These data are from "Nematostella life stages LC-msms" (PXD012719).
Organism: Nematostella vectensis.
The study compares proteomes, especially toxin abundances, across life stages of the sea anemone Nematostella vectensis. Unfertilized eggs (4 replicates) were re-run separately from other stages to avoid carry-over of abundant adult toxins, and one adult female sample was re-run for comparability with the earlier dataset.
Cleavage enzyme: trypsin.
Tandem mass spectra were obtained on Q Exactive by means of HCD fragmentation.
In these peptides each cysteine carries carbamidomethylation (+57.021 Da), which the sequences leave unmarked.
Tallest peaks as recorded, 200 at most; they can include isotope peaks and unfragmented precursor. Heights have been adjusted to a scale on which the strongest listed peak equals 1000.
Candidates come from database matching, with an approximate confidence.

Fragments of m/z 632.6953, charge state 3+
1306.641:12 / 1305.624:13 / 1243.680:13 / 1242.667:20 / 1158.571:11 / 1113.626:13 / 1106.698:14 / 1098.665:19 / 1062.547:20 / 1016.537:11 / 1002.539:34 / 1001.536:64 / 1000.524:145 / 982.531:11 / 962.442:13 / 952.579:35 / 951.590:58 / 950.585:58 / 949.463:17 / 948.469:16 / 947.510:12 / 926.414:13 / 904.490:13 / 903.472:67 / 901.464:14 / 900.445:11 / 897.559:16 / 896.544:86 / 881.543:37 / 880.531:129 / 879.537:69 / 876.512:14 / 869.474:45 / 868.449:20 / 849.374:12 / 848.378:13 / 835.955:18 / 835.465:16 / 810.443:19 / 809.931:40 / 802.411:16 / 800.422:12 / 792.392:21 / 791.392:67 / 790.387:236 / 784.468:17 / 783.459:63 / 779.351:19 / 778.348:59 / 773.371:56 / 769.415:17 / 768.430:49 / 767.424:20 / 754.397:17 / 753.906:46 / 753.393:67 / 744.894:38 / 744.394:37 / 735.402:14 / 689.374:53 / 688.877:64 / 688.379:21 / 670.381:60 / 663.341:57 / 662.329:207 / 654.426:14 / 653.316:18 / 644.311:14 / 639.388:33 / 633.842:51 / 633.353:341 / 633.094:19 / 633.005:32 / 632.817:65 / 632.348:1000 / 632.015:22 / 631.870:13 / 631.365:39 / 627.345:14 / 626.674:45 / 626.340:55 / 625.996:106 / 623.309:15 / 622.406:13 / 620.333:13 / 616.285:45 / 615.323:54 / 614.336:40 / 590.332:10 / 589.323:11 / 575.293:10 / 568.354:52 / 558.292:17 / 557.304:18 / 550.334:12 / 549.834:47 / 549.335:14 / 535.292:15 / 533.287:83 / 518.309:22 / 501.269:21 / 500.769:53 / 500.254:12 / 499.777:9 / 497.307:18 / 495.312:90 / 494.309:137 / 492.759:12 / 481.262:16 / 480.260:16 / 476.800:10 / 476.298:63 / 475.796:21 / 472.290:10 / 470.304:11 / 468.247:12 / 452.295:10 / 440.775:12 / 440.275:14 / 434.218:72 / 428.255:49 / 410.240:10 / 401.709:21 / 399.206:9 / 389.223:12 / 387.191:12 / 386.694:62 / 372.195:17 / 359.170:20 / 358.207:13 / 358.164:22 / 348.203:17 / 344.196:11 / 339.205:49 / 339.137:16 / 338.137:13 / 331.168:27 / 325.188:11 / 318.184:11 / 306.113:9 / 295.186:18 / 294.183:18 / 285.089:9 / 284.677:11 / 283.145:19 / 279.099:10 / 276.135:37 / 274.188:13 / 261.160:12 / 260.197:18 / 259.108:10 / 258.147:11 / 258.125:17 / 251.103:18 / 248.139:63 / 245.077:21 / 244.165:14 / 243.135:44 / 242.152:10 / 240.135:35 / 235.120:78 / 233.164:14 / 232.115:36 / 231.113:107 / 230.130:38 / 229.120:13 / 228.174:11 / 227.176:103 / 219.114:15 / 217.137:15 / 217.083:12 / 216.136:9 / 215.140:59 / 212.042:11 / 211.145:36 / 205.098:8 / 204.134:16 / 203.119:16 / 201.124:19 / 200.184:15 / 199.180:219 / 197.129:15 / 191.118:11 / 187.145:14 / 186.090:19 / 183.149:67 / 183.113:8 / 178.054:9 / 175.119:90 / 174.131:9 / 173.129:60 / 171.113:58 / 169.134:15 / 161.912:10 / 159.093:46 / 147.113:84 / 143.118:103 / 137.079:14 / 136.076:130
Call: LIAEKVELPLQEVCVR 99%
Molecular formula: C84H146N22O25S
Calculated monoisotopic mass: 1895.0550 Da
Precursor mass error: +4.8 ppm
Explained intensity: 23%
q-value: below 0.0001
Organism: Nematostella vectensis
Measured neutral mass: 1895.064 Da
Matched peaks: {"175.119": "y1 +R", "274.188": "y2 +V", "434.218": "y3 +C", "533.287": "y4 +V", "662.329": "y5 +E", "790.387": "y6 +Q", "903.472": "y7 +L", "1000.524": "y8 +P", "500.769": "y8++", "557.304": "y9++ +L", "227.176": "b2 +LI", "654.426": "b6", "783.459": "b7 +E", "896.544": "b8 +L", "497.307": "b9++ +P", "386.694": "y6-H2O++", "199.180": "a2", "339.205": "PLQ internal", "468.247": "PLQE internal", "200.184": "a2 iso1", "501.269": "y8++ iso1", "784.468": "b7 iso1", "791.392": "y6 iso1", "792.392": "y6 iso2", "1001.536": "y8 iso1", "1002.539": "y8 iso2"}